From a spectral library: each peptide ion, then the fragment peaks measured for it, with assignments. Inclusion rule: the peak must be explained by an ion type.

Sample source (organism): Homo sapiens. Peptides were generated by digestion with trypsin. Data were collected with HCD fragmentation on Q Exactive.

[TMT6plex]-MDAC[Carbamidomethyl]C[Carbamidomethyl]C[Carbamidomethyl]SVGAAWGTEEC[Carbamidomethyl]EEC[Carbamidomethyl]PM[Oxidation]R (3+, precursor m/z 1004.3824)
133.043;186 imm(C(cam))
159.092;894 imm(W)
175.119;178 y1
230.170;176 intact tag
355.208;424 y3-CH4SO
361.211;115 b1
419.206;420 y3
476.238;386 b2
515.240;652 y4-CH4SO
547.274;617 b3
579.236;348 y4
644.282;150 y5-CH4SO
707.304;919 b4
867.336;607 b5
933.355;438 y7-CH4SO
1027.365;465 b6
1062.396;621 y8-CH4SO
1096.384;684 b7-H2O
1114.394;833 b7
1126.392;136 y8
1191.436;323 y9-CH4SO
1213.467;459 b8
1270.490;158 b9
1341.531;582 b10
1349.511;999 y11-CH4SO
1412.564;457 b11
1413.516;189 y11
1535.580;562 y12-CH4SO
1606.616;134 y13-CH4SO
1734.688;365 y15-CH4SO
Probability correct: 99%

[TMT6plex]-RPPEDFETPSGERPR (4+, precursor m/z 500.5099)
120.081;252 imm(F)
157.097;38 int. PS-CO
158.092;84 y1-NH3
175.119;482 y1
185.092;35 int. PS
214.640;32 y3 2+
230.170;509 intact tag
233.652;159 b2-NH3 2+
255.145;73 y2-NH3
272.172;178 y2
277.118;94 int. FE
307.672;40 y5 2+
342.130;27 int. PED
355.213;79 b4 2+
391.202;95 y7-NH3 2+
399.714;197 y7 2+
411.245;73 y3-NH3
412.726;999 b5 2+
439.182;81 int. PPED
450.238;262 y8 2+
466.297;102 b2-NH3
486.261;275 b6 2+
496.257;84 precursor-NH3 4+
514.759;68 y9 2+
550.782;564 b7 2+
579.291;178 y10-H2O 2+
588.294;203 y10 2+
592.302;133 b8-H2O 2+
597.311;124 y5-NH3
601.305;196 b8 2+
614.339;28 y5
636.801;32 y11-H2O 2+
637.295;32 y11-NH3 2+
645.807;102 y11 2+
684.340;307 y6-NH3
692.391;33 b4-NH3
710.330;36 y12 2+
758.853;70 y13 2+
781.394;218 y7-NH3
786.375;28 b12 2+
798.420;90 y7
807.421;148 b5-NH3
Probability correct: 99%

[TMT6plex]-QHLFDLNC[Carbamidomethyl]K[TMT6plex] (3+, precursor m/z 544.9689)
120.081;177 imm(F)
201.123;21 int. DL-CO
229.118;12 int. DL
230.170;567 intact tag
233.164;20 int. LF-CO
248.147;274 b2 2+
251.150;12 int. HL
261.159;15 int. LF
263.102;40 int. FD
268.656;10 y2 2+
304.689;211 b3 2+
330.234;79 a1
358.228;365 b1
376.187;23 int. LFD
376.276;360 y1
378.224;13 b4 2+
435.737;439 b5 2+
467.293;180 a2
495.287;999 b2
518.297;13 y2-H2O
536.306;296 y2
608.371;181 b3
633.320;77 y3-NH3
650.349;215 y3
746.404;20 y4-NH3
755.438;18 b4
763.432;53 y4
870.467;149 b5
878.462;92 y5
1025.529;16 y6
Probability correct: 99%

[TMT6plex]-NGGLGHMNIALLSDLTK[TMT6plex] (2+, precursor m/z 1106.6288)
195.088;41 int. GH
230.170;999 intact tag
344.213;203 b1
376.276;596 y1
401.236;63 b2
458.256;337 b3
477.324;432 y2
505.754;226 b8 2+
543.345;211 a4
571.340;330 b4
590.408;671 y3
597.814;208 b10 2+
628.362;471 b5
705.435;215 y4
737.426;317 a6
765.420;668 b6
792.465;379 y5
896.457;202 b7
905.549;310 y6
1010.502;555 b8
1018.634;249 y7
1089.671;268 y8
1097.624;214 precursor-H2O 2+
1123.582;289 b9
1194.624;276 b10
1202.751;88 y9
1298.791;88 y10-H2O
1307.704;274 b11
1316.802;99 y10
1622.849;119 b14
Probability correct: 99%

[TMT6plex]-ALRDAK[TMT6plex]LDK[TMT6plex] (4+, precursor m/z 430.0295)
230.170;999 intact tag
273.213;48 a1
285.699;84 b3 2+
301.207;152 b1
343.213;152 b4 2+
376.275;598 y1
386.297;22 a2
409.606;26 b7 3+
414.292;128 b2
447.947;179 b8 3+
448.281;198 b8 3+ isotope
481.324;85 y4 2+
491.302;205 y2
516.844;179 y5 2+
548.848;148 b6-NH3 2+
553.368;52 b3-NH3
565.845;24 y6-NH3 2+
570.386;23 b3
574.360;74 y6 2+
604.386;103 y3
657.414;20 int. DAK[TMT6plex]L
668.393;213 b4-NH3
756.457;26 b5
Probability correct: 99%

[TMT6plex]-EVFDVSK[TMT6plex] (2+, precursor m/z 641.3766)
120.081;103 imm(F)
230.170;999 intact tag
331.218;291 a1
359.213;599 b1
376.275;381 y1
430.286;103 a2
458.282;290 b2
463.307;293 y2
562.377;460 y3
605.351;123 b3
632.376;31 precursor-H2O 2+
677.406;155 y4
720.377;844 b4
819.448;108 b5
824.474;207 y5
906.477;100 b6
923.539;121 y6
Probability correct: 99%